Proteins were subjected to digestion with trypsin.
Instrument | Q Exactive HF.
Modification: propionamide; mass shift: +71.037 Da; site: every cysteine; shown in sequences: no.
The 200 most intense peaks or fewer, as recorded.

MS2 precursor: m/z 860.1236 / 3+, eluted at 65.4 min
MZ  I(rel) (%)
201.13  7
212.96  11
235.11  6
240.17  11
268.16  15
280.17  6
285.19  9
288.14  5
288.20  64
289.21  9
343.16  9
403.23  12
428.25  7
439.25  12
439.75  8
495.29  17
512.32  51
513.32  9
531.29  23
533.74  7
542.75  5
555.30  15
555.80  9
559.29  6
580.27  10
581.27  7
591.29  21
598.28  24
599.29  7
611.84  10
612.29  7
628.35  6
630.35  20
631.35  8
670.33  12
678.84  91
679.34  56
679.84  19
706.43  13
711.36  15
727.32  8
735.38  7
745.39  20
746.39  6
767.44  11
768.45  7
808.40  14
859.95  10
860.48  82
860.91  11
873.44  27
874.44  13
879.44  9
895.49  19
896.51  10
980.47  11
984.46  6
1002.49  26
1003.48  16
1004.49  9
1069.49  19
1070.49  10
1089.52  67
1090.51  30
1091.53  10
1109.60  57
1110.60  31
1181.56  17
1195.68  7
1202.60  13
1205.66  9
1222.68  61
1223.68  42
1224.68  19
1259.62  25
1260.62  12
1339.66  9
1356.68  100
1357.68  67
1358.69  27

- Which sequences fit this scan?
  KGVNLPGTQVDLPGLSEQDVQDLR
Conf.: 0.99

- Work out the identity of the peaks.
  y12+ 1356.68
y12++ 678.84
y9+ 1089.52
y12+ isotope 1357.68
y2+ 288.20
b12+ 1222.68
b11+ 1109.60
y12++ isotope 679.34
b5+ 512.32
b12+ isotope 1223.68
b11+ isotope 1110.60
y9+ isotope 1090.51
y7+ 873.44
y12+ 2nd isotope 1358.69
y8+ 1002.49
y11+ 1259.62
PGTQVD internal 598.28
y4+ 531.29
y6+ 745.39
y5+ 630.35
b9+ 895.49
y12++ 2nd isotope 679.84
b12+ 2nd isotope 1224.68
b5-NH3+ 495.29
b11++ 555.30
b3-NH3+ 268.16
y7+ isotope 874.44
y10+ 1202.60
y11+ isotope 1260.62
y3+ 403.23
y12-NH3++ 670.33
b9-H2O++ 439.25
b8+ 767.44
b12++ 611.84
QVD internal 343.16
y12-NH3+ 1339.66
y2+ isotope 289.21
b12-NH3+ 1205.66
b5+ isotope 513.32
b3+ 285.19
b11++ isotope 555.80
b9-H2O++ isotope 439.75
y5+ isotope 631.35
LS internal 201.13
b8+ isotope 768.45
y13++ 735.38
PGTQVD internal isotope 599.29
y6+ isotope 746.39

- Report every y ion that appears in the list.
  y2, y3, y4, y5, y6, y7, y8, y9, y10, y11, y12 and y13.

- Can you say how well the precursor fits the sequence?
  Since the calculated m/z is 860.1206, the error works out to +3.5 ppm.

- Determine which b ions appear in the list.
  b3, b5, b8, b9, b11 and b12.

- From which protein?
  Pyruvate kinase (PKLR, A0AAA9SCU3), residues 250 to 273.